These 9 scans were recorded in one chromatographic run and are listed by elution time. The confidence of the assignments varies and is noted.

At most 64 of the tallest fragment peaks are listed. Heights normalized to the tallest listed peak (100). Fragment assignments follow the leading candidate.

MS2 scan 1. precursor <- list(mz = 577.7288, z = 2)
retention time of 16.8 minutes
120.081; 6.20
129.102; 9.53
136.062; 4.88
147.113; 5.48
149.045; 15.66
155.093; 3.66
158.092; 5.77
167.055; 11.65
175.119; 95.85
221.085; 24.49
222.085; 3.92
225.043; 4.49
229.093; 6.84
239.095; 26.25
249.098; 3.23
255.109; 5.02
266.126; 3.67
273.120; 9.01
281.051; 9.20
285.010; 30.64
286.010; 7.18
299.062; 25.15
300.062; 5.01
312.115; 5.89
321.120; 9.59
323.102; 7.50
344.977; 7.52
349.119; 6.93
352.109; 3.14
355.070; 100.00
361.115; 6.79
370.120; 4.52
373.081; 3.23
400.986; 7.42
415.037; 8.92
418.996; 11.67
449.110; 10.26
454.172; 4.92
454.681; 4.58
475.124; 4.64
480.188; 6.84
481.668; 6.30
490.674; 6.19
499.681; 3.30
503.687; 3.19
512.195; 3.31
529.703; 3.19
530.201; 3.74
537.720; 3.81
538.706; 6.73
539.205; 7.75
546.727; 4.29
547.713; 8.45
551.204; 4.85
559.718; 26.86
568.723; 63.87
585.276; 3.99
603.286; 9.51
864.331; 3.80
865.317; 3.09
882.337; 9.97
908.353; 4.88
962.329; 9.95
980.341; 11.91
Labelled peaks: 175.119 -> y1 | 603.286 -> y7 | 229.093 -> b3 | 865.317 -> b11 | 980.341 -> b12 | 158.092 -> y1-17 | 273.120 -> y2-17 | 585.276 -> y7-18 | 370.120 -> y8-17^2 | 908.353 -> y10-18 | 454.681 -> y10-18^2 | 512.195 -> y11-17^2 | 962.329 -> b12-18 | 568.723 -> prec-18^2
Peptide matches:
1. GGNIGDGGGAADR + a calcium ion in place of two protons (+37.947 Da) (site open), very low, 25%

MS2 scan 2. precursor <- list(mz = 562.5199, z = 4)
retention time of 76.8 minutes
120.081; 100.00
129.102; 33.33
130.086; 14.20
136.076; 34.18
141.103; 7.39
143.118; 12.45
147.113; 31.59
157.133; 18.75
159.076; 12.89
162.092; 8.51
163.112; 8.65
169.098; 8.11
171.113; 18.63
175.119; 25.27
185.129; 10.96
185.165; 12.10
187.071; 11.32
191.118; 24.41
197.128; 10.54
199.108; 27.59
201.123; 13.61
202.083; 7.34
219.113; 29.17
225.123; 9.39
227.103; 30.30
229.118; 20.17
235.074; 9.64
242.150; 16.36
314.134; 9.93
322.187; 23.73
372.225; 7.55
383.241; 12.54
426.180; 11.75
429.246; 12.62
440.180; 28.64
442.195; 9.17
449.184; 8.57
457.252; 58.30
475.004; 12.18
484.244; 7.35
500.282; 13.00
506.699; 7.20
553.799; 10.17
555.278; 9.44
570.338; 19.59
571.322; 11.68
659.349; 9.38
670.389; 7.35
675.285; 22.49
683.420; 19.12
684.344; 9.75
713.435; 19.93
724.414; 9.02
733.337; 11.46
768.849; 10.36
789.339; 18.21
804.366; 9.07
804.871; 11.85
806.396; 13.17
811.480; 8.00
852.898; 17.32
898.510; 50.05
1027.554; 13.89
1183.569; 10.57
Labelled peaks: 147.113 -> y1 | 372.225 -> y4 | 429.246 -> y5 | 500.282 -> y6 | 571.322 -> y7 | 670.389 -> y8 | 898.510 -> y10 | 733.337 -> y15^2 | 768.849 -> y16^2 | 804.366 -> y17^2 | 852.898 -> y18^2 | 229.118 -> b2 | 129.102 -> y1-18 | 130.086 -> y1-17 | 201.123 -> a2 | 242.150 -> internal VAA | 804.871 -> y17^2 isotope
Peptide matches:
1. VENSIPAAGETQNVEVAAGPAGK + a calcium ion in place of two protons (+37.947 Da) (site open), fairly high, 90%

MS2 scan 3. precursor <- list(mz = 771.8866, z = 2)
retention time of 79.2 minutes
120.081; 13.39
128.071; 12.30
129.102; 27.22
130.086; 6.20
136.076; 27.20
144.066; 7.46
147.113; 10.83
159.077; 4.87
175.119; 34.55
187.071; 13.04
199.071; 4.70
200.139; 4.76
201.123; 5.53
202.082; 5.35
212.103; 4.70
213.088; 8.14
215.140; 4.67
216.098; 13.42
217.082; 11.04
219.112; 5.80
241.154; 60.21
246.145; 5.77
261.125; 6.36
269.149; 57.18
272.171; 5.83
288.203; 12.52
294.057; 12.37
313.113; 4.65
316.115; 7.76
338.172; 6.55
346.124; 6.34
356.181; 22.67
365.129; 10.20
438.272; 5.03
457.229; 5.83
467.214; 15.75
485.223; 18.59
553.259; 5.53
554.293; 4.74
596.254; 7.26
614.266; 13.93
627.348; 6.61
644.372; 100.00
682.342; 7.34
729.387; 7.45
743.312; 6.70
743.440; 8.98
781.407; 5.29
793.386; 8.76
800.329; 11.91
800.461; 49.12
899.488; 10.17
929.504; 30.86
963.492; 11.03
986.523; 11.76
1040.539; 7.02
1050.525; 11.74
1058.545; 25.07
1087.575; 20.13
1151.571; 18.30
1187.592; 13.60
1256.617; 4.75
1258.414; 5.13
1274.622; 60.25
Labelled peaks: 175.119 -> y1 | 288.203 -> y2 | 644.372 -> y6 | 743.440 -> y7 | 800.461 -> y8 | 929.504 -> y9 | 1058.545 -> y10 | 1187.592 -> y11 | 1274.622 -> y12 | 269.149 -> b2 | 356.181 -> b3 | 485.223 -> b4 | 614.266 -> b5 | 743.312 -> b6 | 800.329 -> b7 | 627.348 -> y6-17 | 1040.539 -> y10-18 | 1256.617 -> y12-18 | 338.172 -> b3-18 | 467.214 -> b4-18 | 596.254 -> b5-18 | 241.154 -> a2 | 457.229 -> a4 | 159.077 -> internal EG-28 | 187.071 -> internal EG | 199.071 -> internal ES-18 | 217.082 -> internal ES | 316.115 -> internal EEG | 346.124 -> internal ESE
Peptide matches:
1. (+26)-LESEEEGVPSTAIR, medium, 80%

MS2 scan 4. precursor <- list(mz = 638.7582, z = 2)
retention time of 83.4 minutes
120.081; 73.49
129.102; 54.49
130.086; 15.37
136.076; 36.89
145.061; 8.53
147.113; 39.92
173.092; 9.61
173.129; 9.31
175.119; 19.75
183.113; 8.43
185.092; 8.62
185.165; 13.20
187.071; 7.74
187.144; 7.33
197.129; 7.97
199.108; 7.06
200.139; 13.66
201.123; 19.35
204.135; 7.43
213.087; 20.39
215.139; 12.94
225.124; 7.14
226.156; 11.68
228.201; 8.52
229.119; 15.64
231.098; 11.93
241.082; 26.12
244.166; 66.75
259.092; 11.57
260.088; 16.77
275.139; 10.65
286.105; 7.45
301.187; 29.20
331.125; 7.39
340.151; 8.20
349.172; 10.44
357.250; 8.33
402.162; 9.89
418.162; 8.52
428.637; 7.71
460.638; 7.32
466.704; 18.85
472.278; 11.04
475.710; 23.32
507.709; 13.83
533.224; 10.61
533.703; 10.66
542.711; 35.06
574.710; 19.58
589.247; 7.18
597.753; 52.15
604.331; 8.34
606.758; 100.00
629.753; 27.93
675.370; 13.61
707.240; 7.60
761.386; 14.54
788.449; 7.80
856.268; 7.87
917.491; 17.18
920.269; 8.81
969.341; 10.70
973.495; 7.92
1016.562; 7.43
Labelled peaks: 147.113 -> y1 | 244.166 -> y2 | 357.250 -> y3 | 472.278 -> y4 | 507.709 -> y8^2 | 920.269 -> b7 | 129.102 -> y1-18 | 130.086 -> y1-17 | 226.156 -> y2-18 | 475.710 -> y8-64^2 | 856.268 -> b7-64 | 606.758 -> prec-64^2 | 629.753 -> prec-18^2 | 120.081 -> immonium F
Peptide matches:
1. FDM(ox)ELDDLPK + a calcium ion in place of two protons (+37.947 Da) (site open), fairly high, 90%

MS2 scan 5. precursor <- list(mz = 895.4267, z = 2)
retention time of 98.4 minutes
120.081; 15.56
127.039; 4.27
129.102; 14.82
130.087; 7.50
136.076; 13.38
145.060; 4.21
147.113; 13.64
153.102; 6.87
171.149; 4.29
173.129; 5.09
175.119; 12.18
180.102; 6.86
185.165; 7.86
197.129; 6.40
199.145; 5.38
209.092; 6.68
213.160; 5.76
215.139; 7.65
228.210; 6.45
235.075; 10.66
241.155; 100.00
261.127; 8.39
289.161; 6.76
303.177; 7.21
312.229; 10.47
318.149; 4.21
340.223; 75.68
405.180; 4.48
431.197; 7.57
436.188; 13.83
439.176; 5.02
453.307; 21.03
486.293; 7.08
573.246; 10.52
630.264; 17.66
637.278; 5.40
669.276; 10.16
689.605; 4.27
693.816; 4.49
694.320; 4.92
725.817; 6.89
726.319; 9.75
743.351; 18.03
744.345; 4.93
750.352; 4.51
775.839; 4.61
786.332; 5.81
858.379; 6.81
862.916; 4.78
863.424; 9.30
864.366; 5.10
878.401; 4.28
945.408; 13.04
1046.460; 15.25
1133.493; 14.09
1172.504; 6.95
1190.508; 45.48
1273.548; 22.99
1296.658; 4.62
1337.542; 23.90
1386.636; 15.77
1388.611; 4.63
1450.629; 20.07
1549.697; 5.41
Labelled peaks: 147.113 -> y1 | 436.188 -> y3 | 573.246 -> y4 | 630.264 -> y5 | 743.351 -> y6 | 858.379 -> y7 | 945.408 -> y8 | 1046.460 -> y9 | 1133.493 -> y10 | 1190.508 -> y11 | 1337.542 -> y12 | 669.276 -> y12^2 | 1450.629 -> y13 | 725.817 -> y13^2 | 1549.697 -> y14 | 241.155 -> b2 | 340.223 -> b3 | 453.307 -> b4 | 129.102 -> y1-18 | 130.087 -> y1-17 | 726.319 -> y6-17 | 1172.504 -> y11-18 | 1273.548 -> y12-64 | 637.278 -> y12-64^2 | 1386.636 -> y13-64 | 693.816 -> y13-64^2 | 213.160 -> a2 | 312.229 -> a3 | 863.424 -> prec-64^2 | 145.060 -> internal GS | 171.149 -> internal VV-28 | 199.145 -> internal VV | 261.127 -> internal LM(ox) | 318.149 -> internal LM(ox)G | 405.180 -> internal LM(ox)GS | 694.320 -> y13-64^2 isotope
Peptide matches:
1. (ac)-VVVLM(ox)GSTSDLGHC(cam)EK, fairly high, 85%

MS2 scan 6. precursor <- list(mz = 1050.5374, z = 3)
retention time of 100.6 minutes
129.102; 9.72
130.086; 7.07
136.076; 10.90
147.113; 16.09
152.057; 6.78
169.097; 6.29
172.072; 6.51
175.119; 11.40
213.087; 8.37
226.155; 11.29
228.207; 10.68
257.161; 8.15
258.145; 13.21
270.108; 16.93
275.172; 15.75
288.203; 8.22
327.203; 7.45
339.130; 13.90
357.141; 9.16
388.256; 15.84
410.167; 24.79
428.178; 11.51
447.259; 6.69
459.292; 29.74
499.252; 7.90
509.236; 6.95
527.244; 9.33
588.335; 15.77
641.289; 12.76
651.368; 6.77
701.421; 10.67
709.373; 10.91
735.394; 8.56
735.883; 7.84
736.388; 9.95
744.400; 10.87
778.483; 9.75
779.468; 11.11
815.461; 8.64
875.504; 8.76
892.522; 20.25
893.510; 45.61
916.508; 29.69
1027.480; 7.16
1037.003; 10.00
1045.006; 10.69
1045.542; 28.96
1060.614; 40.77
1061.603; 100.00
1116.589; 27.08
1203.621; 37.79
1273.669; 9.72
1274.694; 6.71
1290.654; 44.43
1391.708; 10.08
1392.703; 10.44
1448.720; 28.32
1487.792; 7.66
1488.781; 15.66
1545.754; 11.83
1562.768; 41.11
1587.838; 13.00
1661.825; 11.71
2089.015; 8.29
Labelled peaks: 147.113 -> y1 | 275.172 -> y2 | 388.256 -> y3 | 459.292 -> y4 | 588.335 -> y5 | 701.421 -> y6 | 815.461 -> y7 | 916.508 -> y8 | 1045.542 -> y9 | 1116.589 -> y10 | 1203.621 -> y11 | 1290.654 -> y12 | 1391.708 -> y13 | 1448.720 -> y14 | 1562.768 -> y15 | 1661.825 -> y16 | 2089.015 -> y21 | 1045.006 -> y21^2 | 226.155 -> b2 | 327.203 -> b3 | 778.483 -> b7 | 893.510 -> b8 | 447.259 -> b8^2 | 1061.603 -> b10 | 1273.669 -> b12 | 709.373 -> b14^2 | 1488.781 -> b15 | 1587.838 -> b16 | 129.102 -> y1-18 | 130.086 -> y1-17 | 257.161 -> y2-18 | 258.145 -> y2-17 | 1545.754 -> y15-17 | 875.504 -> b8-18 | 735.883 -> b15-18^2 | 169.097 -> internal PA | 172.072 -> internal NG | 213.087 -> internal N(deam)P | 270.108 -> internal PDG | 357.141 -> internal PDGS | 428.178 -> internal PDGSA | 527.244 -> internal PDGSAV | 736.388 -> b15-18^2 isotope | 1392.703 -> y13 isotope
Peptide matches:
1. KPTPIQLN(deam)PAPDGSAVNGTSSAETNLEALQK, low, 50%
2. KPTPIQ(deam)LNPAPDGSAVNGTSSAETNLEALQK, low, 45%
Localization is not certain.

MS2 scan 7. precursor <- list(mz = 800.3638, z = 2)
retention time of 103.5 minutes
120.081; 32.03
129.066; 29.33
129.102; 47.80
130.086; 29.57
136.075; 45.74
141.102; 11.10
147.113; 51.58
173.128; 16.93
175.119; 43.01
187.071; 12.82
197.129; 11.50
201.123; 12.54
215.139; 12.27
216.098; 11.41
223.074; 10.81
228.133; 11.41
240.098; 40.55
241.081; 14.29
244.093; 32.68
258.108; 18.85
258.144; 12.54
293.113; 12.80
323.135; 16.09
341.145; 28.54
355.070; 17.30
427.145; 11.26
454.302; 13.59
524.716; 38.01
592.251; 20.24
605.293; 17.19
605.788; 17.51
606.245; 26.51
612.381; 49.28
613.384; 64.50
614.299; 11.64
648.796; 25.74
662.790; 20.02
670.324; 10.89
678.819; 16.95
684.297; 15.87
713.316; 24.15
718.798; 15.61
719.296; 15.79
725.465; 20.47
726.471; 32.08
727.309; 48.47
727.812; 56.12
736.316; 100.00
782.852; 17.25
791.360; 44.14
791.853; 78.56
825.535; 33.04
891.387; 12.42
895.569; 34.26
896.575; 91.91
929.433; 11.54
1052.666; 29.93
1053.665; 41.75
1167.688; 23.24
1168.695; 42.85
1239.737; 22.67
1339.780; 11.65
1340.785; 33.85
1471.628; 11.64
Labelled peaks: 147.113 -> y1 | 719.296 -> y5 | 929.433 -> y7 | 614.299 -> y10^2 | 678.819 -> y11^2 | 244.093 -> b2 | 129.102 -> y1-18 | 130.086 -> y1-17 | 258.144 -> y2-18 | 605.293 -> y10-18^2 | 605.788 -> y10-17^2 | 216.098 -> a2 | 791.360 -> prec-18^2 | 791.853 -> prec-17^2 | 136.075 -> immonium Y
Peptide matches:
1. NEEQGIPLEYLEK plus a calcium ion in place of two protons (+37.947 Da), site not determined, low, 40%

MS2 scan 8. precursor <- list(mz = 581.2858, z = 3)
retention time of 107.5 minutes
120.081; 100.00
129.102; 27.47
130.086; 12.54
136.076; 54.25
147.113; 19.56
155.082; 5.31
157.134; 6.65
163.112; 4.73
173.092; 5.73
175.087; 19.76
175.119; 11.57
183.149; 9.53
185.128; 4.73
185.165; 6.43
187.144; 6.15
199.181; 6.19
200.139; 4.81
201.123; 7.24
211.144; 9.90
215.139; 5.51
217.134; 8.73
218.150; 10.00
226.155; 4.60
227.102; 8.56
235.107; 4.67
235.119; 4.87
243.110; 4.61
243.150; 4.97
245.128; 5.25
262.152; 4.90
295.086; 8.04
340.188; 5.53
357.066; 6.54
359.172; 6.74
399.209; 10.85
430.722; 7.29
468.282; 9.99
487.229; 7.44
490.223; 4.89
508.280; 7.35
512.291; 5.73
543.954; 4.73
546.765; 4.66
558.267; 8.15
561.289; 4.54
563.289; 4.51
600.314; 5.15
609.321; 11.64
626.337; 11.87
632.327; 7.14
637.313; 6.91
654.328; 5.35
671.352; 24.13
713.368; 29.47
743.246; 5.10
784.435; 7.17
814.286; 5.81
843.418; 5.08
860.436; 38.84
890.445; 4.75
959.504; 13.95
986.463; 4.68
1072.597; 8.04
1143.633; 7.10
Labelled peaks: 147.113 -> y1 | 508.280 -> y4 | 609.321 -> y5 | 226.155 -> b2 | 468.282 -> b4 | 986.463 -> b8 | 129.102 -> y1-18 | 130.086 -> y1-17 | 558.267 -> b9-18^2 | 340.188 -> internal PEL | 120.081 -> immonium F
Peptide matches:
1. KPELW(ox)SDNFTDFVK, very low, 35%

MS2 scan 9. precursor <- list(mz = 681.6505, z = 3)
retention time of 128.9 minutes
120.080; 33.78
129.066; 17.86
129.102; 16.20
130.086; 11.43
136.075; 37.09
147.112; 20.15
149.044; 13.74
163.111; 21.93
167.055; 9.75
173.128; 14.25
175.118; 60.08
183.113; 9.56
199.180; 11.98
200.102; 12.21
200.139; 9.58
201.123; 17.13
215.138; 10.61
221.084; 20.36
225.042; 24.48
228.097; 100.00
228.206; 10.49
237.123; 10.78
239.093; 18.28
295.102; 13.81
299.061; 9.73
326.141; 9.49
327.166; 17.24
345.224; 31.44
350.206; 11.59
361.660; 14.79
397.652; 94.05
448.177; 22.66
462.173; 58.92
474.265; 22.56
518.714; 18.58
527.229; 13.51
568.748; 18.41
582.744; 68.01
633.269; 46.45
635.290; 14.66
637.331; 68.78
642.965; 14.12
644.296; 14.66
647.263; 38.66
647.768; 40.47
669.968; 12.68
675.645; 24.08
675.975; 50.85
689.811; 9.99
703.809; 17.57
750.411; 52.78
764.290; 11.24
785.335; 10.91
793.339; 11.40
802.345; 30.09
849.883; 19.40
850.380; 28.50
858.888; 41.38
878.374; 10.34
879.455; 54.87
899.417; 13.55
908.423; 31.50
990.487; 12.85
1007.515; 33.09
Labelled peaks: 175.118 -> y1 | 345.224 -> y3 | 474.265 -> y4 | 637.331 -> y5 | 750.411 -> y6 | 879.455 -> y7 | 1007.515 -> y8 | 990.487 -> y8-17 | 675.645 -> prec-18^3 | 675.975 -> prec-17^3 | 136.075 -> immonium Y
Peptide matches:
1. GQVLNS(ph)DELQELYEGLR, low, 50%

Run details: Sample: Homo sapiens. The study asks how acute myeloid leukemia cells become resistant to venetoclax and gilteritinib, with RAS pathway stimulation as the suspected cause. Kinome profiling by multiplexed kinase inhibitor bead enrichment compared MOLM-14 cells with wild type or G12C-mutant NRAS, either treatment-naive or venetoclax resistant. The digestion used trypsin. Mass spectrometer: Q Exactive HF. Fragmentation method: HCD.